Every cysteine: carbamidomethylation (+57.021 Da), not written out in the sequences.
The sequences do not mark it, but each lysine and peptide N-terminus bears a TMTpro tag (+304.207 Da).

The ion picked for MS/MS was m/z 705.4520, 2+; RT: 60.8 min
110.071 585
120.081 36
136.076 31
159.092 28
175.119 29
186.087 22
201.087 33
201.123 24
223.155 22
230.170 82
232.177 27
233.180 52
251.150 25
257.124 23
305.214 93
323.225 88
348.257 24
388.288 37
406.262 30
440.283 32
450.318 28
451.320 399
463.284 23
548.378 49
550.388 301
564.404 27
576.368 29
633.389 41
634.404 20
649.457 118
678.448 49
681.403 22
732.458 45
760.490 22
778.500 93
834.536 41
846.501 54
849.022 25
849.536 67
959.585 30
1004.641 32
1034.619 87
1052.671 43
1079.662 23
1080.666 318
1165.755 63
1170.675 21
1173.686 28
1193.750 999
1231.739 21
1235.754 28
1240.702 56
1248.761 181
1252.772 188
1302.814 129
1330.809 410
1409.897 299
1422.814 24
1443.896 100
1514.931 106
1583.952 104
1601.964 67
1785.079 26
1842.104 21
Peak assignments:
451.320,y(1)
564.404,y(2)
678.448,y(3)
834.536,y(5)
1004.641,y(7)
406.262,b(1)
463.284,b(2)
576.368,b(3)
633.389,b(4)
732.458,b(5)
846.501,b(6)
959.585,b(7)
760.490,y(4)-NH3
548.378,a(3)
1409.897,precursor
305.214,intact tag
Match: TGLGVNLK (prob. 0.90)
PTMs: only the fixed ones; Formula: C51[13C]14H114N12[15N]4O17; Monoisotopic mass: 1408.8899 Da; Precursor error: -0.3 ppm; Bond coverage: 7 of 7; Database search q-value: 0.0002; Residues whose order the peaks leave open: none

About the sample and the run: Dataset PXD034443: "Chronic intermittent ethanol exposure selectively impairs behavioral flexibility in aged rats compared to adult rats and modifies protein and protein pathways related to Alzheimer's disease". Taxon: Rattus norvegicus. Experimental condition: material: hippocampus; time: aged (70 weeks old at start); tmt mix: ethanol gavage and water gavage rats; fraction: 16. Enzymatic digestion was performed using trypsin. Acquisition instrument: Q Exactive HF.